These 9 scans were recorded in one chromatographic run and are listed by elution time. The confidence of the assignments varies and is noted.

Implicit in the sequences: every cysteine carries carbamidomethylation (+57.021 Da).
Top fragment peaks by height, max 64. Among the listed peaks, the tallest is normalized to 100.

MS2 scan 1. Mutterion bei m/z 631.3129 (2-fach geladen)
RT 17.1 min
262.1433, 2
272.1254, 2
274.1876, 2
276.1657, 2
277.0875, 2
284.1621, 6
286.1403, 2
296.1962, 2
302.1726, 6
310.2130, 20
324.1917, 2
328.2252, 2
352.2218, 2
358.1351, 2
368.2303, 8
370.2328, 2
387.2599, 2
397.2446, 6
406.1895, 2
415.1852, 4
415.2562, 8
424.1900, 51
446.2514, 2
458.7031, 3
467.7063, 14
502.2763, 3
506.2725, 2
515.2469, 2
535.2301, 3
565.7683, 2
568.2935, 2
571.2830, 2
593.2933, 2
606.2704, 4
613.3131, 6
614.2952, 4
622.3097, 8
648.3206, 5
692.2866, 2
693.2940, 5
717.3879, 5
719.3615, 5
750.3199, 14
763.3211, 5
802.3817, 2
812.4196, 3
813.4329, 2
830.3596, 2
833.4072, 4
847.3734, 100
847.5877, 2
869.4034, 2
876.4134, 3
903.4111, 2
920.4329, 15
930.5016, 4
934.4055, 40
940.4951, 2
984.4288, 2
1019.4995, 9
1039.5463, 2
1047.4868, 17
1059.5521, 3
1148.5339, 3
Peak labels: 284.1621: internal TLS-18 | 302.1726: internal TLS | 310.2130: b3-18 | 328.2252: b3 | 387.2599: a4 | 397.2446: b4-18 | 406.1895: y3 | 415.1852: y8-18^2+ | 415.2562: b4 | 424.1900: y8^2+ | 458.7031: y9-18^2+ | 467.7063: y9^2+ | 515.2469: y10-18^2+ | 535.2301: y4 | 565.7683: y11-18^2+ | 606.2704: y5 | 622.3097: p-18^2+ | 693.2940: y6 | 750.3199: y7 | 847.3734: y8 | 934.4055: y9 | 1047.4868: y10 | 1148.5339: y11
ID: LTLSPGSAECAR (99%)

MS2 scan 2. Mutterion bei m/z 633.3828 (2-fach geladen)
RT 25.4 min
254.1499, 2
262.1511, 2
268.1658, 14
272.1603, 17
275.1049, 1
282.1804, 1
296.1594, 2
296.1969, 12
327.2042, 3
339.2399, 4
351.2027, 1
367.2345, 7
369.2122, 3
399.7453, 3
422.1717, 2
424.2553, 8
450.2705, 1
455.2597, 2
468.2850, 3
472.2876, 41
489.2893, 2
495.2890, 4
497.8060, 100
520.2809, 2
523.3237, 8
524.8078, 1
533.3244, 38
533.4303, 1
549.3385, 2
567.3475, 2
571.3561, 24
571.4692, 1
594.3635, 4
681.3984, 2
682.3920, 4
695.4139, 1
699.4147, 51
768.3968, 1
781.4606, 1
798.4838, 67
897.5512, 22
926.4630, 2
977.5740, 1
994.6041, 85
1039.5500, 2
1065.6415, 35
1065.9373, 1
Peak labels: 254.1499: b3-18 | 262.1511: y2 | 268.1658: internal VAP | 272.1603: b3 | 296.1969: internal PVV | 327.2042: internal VVQ | 351.2027: b4-18 | 367.2345: internal VAPV | 369.2122: b4 | 399.7453: y7^2+ | 424.2553: internal PVVQ | 450.2705: b5-18 | 455.2597: y4-17 | 468.2850: b5 | 472.2876: y4 | 489.2893: y9-17^2+ | 497.8060: y9^2+ | 523.3237: internal PVVQV | 524.8078: y10-17^2+ | 533.3244: y10^2+ | 549.3385: b6-18 | 567.3475: b6 | 571.3561: y5 | 681.3984: y6-18 | 682.3920: y6-17 | 695.4139: b7 | 699.4147: y6 | 781.4606: y7-17 | 798.4838: y7 | 897.5512: y8 | 977.5740: y9-17 | 994.6041: y9 | 1065.6415: y10
ID: TVAPVVQVPLSR (99%)

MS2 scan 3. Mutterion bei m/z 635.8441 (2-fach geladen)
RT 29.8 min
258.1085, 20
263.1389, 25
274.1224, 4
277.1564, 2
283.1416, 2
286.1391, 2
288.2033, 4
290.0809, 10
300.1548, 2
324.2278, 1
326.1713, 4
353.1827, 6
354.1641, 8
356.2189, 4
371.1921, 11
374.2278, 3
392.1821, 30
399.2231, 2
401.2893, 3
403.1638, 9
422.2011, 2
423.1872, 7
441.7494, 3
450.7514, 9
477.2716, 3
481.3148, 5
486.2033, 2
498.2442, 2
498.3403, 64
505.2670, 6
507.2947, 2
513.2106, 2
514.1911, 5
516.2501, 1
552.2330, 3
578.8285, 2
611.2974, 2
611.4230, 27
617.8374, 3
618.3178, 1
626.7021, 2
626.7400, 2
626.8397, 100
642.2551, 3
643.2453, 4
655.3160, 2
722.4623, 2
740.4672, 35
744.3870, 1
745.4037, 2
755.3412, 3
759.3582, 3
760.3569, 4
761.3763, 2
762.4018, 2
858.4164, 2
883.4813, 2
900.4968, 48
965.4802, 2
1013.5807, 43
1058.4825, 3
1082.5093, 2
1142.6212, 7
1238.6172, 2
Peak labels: 258.1085: b2 | 274.1224: internal LC | 288.2033: y2 | 290.0809: internal CE | 324.2278: internal LPL | 353.1827: b3-18 | 354.1641: b3-17 | 371.1921: b3 | 401.2893: y3 | 403.1638: internal ELC | 441.7494: y7-18^2+ | 450.7514: y7^2+ | 481.3148: y4-17 | 498.3403: y4 | 507.2947: y8^2+ | 513.2106: b4-18 | 514.1911: b4-17 | 516.2501: internal LCEL | 611.4230: y5 | 626.8397: p-18^2+ | 642.2551: b5-18 | 643.2453: b5-17 | 722.4623: y6-18 | 740.4672: y6 | 755.3412: b6-18 | 900.4968: y7 | 965.4802: b8-18 | 1013.5807: y8 | 1142.6212: y9
ID: QELCELPLLR (99%)

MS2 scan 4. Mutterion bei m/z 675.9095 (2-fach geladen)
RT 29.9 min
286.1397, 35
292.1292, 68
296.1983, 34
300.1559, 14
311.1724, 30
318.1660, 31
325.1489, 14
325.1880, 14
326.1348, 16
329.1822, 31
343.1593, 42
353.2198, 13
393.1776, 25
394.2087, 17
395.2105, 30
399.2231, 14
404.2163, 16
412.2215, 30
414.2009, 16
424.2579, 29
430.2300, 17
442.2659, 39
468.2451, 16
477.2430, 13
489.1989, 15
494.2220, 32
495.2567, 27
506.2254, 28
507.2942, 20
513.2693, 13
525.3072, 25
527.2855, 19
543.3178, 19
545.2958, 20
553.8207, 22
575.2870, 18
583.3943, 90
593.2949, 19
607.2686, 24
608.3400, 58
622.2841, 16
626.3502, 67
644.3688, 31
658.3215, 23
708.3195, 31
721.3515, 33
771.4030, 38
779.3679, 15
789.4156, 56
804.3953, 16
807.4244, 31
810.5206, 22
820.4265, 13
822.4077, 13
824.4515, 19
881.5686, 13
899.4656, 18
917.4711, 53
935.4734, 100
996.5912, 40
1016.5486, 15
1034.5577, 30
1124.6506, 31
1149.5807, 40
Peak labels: 553.8207: y10-18^2+ | 583.3943: y5 | 810.5206: y7 | 881.5686: y8 | 996.5912: y9 | 1124.6506: y10
ID: LLQDANIPVLVR (85%)

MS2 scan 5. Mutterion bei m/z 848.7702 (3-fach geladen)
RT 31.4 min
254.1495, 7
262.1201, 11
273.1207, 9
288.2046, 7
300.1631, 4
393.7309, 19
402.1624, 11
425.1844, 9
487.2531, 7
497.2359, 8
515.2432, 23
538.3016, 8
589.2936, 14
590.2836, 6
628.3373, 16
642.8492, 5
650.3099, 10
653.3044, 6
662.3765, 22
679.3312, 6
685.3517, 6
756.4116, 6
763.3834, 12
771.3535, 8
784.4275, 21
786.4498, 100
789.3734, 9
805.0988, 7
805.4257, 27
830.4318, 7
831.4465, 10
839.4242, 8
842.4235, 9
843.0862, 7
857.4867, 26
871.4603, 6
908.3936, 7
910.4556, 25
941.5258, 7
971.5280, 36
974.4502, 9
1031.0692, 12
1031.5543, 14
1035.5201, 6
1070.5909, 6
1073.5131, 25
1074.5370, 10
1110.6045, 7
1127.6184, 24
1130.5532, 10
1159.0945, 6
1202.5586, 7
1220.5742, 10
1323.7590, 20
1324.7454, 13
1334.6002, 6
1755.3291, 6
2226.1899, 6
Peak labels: 254.1495: internal PVG | 273.1207: b4 | 288.2046: y2 | 393.7309: y8^2+ | 402.1624: b5 | 487.2531: a6 | 497.2359: b6-18 | 515.2432: b6 | 538.3016: internal PVGVNA | 628.3373: b7 | 662.3765: y14^2+ | 685.3517: b8 | 784.4275: b9 | 786.4498: y8 | 842.4235: p-18^3+ | 857.4867: y9 | 971.5280: y10 | 1070.5909: y11 | 1110.6045: y12-17 | 1127.6184: y12 | 1202.5586: b13-18 | 1220.5742: b13 | 1323.7590: y14
ID: SGGAEILGVGM(ox)MTPVGVNAPSTAAAIR with an M+1 precursor (65%); or SGGAEILGVGMM(ox)TPVGVNAPSTAAAIR with an M+1 precursor (35%)
The fragments leave the site open.

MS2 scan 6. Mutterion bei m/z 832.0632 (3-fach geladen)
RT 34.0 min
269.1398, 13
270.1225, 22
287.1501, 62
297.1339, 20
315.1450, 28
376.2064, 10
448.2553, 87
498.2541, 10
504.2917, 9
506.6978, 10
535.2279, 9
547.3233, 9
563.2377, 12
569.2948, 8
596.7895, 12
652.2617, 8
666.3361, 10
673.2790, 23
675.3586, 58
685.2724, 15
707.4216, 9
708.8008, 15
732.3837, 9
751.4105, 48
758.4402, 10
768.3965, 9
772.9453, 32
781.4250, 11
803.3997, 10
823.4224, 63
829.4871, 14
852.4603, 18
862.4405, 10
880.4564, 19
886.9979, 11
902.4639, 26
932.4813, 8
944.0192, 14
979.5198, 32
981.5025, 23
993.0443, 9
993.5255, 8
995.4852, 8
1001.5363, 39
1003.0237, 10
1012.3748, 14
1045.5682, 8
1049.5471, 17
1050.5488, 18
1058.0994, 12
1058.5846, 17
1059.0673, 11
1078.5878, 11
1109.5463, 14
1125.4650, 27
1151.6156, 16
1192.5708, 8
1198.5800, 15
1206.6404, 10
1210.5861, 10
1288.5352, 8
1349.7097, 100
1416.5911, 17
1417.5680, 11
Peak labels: 376.2064: y8^2+ | 504.2917: internal PLGHV | 506.6978: b9^2+ | 563.2377: b10^2+ | 673.2790: b12^2+ | 685.2724: b6 | 708.8008: b13^2+ | 751.4105: y8 | 862.4405: y9-18 | 880.4564: y9 | 979.5198: y10 | 1012.3748: b9 | 1078.5878: y11 | 1125.4650: b10 | 1206.6404: y13 | 1288.5352: b11 | 1416.5911: b13
ID: MMGHDLPDDLYGAVVEPLGHVSAA (90%)

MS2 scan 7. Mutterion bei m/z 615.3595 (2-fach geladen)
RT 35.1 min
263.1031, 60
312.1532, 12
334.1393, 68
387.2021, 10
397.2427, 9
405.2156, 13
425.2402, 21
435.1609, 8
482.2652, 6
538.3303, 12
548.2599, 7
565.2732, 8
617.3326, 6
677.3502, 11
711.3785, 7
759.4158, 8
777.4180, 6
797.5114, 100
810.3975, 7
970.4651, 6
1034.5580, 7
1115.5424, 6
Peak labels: 263.1031: b2 | 312.1532: internal PVD | 334.1393: b3 | 425.2402: internal PVDI | 797.5114: y7
ID: FDAVPVDIILK (70%)

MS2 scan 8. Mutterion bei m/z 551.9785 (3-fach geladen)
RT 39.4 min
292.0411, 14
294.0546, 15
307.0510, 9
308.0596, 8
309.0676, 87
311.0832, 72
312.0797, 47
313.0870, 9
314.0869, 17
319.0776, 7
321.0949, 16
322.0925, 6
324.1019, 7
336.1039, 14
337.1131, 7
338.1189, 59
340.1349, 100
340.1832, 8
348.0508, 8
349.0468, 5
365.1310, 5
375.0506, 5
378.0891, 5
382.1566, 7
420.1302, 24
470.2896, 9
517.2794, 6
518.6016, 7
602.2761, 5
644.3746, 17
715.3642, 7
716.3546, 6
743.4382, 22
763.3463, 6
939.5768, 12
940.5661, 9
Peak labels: 470.2896: y8^2+ | 602.2761: b5 | 644.3746: y5 | 715.3642: b6 | 743.4382: y6 | 939.5768: y8
ID: VFEPELPVVENILR (70%)

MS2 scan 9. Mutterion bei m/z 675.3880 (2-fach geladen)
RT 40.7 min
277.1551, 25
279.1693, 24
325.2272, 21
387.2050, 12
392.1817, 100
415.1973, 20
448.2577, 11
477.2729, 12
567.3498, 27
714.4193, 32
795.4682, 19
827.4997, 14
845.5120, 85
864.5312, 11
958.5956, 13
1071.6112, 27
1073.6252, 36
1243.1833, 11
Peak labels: 277.1551: b2 | 279.1693: y2 | 392.1817: b3 | 567.3498: internal PVKLE | 714.4193: internal PVKLEF | 827.4997: y7-18 | 845.5120: y7 | 958.5956: y8 | 1071.6112: b9 | 1073.6252: y9
ID: YIDLPVKLEFL (90%)

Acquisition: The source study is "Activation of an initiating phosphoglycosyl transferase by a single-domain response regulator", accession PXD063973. Material from Myxococcus xanthus DK 1622 was analysed. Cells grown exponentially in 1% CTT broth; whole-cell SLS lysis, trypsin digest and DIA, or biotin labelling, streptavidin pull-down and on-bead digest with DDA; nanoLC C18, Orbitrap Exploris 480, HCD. The sample: strain: DK1622 background; material: cells. Proteins were digested with trypsin. For these measurements the instrument was Orbitrap Exploris 480 and fragmentation was done by HCD.